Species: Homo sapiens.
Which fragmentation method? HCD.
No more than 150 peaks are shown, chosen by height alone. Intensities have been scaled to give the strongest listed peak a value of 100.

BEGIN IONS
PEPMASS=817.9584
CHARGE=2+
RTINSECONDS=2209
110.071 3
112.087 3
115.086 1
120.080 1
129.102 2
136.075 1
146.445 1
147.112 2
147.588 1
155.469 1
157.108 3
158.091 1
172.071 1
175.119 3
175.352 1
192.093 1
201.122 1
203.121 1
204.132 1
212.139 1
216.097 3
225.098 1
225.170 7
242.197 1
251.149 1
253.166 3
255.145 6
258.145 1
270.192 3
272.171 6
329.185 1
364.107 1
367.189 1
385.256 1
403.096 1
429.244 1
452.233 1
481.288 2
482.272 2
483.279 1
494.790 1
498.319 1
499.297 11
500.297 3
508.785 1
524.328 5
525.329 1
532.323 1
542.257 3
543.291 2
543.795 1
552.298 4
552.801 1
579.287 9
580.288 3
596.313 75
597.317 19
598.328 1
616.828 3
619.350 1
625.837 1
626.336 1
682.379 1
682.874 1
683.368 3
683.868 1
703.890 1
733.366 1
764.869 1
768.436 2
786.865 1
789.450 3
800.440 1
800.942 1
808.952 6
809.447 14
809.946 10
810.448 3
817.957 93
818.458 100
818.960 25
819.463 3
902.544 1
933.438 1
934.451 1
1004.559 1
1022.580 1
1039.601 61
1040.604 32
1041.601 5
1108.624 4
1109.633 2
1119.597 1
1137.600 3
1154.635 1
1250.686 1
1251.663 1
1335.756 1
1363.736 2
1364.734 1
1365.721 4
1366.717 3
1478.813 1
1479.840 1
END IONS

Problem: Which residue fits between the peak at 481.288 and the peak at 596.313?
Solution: The residue matching the gap of 115.025 is asparagine (N) with deamidation, residue mass 115.027.

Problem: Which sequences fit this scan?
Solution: RLPNN[Deamidated]HIGISFIPR
P(correct): 0.99

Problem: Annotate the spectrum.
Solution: 818.46 precursor++ isotope, 817.96 precursor++, 596.31 b5+, 1039.60 y9+, 1040.60 y9+ isotope, 818.96 precursor++ 2nd isotope, 597.32 b5+ isotope, 809.45 precursor-NH3++, 809.95 precursor-NH3++ isotope, 579.29 b5-NH3+, 808.95 precursor-H2O++, 272.17 y2+, 255.15 y2-NH3+, 1041.60 y9+ 2nd isotope, 552.30 b10++, 1365.72 y12+, 253.17 b2-NH3+, 175.12 y1+, 157.11 y1-H2O+, 819.46 precursor++ 3rd isotope, 270.19 b2+, 112.09 imm. R-NH3, 810.45 precursor-NH3++ 2nd isotope, 580.29 b5-NH3+ isotope, 616.83 b11-H2O++, 1137.60 y10-NH3+, 683.37 y12++, 789.45 y7+, 1366.72 y12+ isotope, 110.07 imm. H, 481.29 b4+, 543.29 b10-H2O++, 1363.74 b12+, 120.08 imm. F, 1335.76 a12+, 1022.58 y9-NH3+, 902.54 y8+, 682.87 b12++ isotope, 1251.66 y11-NH3+, 1154.64 y10+, 625.84 b11++, 543.80 b10-H2O++ isotope, 682.38 b12++, 626.34 b11++ isotope, 385.26 y3+, 619.35 y5+, 683.87 y12++ isotope, 508.79 b9++, 1250.69 b11+, 242.20 a2+, 552.80 b10++ isotope, 1478.81 y13+, 733.37 b6+, 1364.73 b12+ isotope, 251.15 internal HI, 158.09 y1-NH3+, 532.32 y4+, 258.15 internal GIS, 201.12 internal IS

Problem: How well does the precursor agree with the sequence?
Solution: Calculated m/z 817.9599 implies an error of -1.8 ppm.

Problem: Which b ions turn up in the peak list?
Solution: b2, b4, b5, b6, b9, b10, b11 and b12.